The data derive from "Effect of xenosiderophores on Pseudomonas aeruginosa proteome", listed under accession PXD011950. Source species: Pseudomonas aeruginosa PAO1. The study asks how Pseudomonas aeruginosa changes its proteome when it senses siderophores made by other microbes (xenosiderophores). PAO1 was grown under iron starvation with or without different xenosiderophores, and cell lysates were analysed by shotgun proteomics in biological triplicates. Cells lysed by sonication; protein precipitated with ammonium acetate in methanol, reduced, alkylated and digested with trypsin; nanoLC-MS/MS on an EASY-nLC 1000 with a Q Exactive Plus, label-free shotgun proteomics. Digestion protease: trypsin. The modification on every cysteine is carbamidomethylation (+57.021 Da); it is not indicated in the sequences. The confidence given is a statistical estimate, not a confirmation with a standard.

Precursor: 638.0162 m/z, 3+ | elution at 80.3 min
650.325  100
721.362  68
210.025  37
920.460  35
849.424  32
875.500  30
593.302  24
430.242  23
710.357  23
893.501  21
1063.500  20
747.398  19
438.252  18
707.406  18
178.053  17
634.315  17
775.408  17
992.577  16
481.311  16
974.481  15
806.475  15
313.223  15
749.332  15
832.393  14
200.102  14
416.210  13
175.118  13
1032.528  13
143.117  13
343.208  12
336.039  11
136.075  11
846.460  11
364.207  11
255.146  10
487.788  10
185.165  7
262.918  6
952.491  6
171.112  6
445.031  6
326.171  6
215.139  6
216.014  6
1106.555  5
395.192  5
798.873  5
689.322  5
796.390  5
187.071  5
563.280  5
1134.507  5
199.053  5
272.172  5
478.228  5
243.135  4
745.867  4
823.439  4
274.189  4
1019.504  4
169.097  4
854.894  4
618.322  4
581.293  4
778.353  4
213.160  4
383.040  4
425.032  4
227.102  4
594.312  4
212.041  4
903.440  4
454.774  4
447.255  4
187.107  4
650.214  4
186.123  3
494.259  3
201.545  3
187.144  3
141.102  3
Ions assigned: 175.118 = y(1) +R | 272.172 = y(2) +P | 343.208 = y(3) +A | 430.242 = y(4) +S | 593.302 = y(5) +Y | 650.325 = y(6) +G | 721.362 = y(7) +A | 849.424 = y(8) +Q | 920.460 = y(9) +A | 1106.555 = y(11) +SV | 313.223 = b(3) +KAL | 481.311 = b(5) +PA | 707.406 = b(7) +PE | 806.475 = b(8) +V | 893.501 = b(9) +S | 447.255 = b(9)^2 | 992.577 = b(10) +V | 255.146 = y(2)-NH3 | 832.393 = y(8)-NH3 | 416.210 = y(8)-H2O^2 | 903.440 = y(9)-NH3 | 594.312 = y(12)-H2O^2 | 875.500 = b(9)-H2O | 438.252 = b(9)-H2O^2 | 487.788 = b(10)-H2O^2 | 141.102 = PA-CO internal | 143.117 = VA-CO internal | 169.097 = PA internal | 171.112 = VA internal | 187.107 = VS internal | 200.102 = AQ internal | 227.102 = PE internal | 326.171 = PEV internal | 395.192 = PAPE internal | 494.259 = PAPEV internal | 581.293 = PAPEVS internal | 136.075 = imm. Y
Best candidate: KALPAPEVSVAQAGYSAPR (confidence 99%)
Mods: none | Molecular formula: C85H138N24O26 | Mass error: +2.8 ppm | Share of listed intensity explained: 62% | Protein: Probable non-ribosomal peptide synthetase (PA2402, Q9I179) | Protein positions: 996-1014 | Taxon: Pseudomonas aeruginosa | Order taken from the database: K1-L3, P4-A5, P6-E7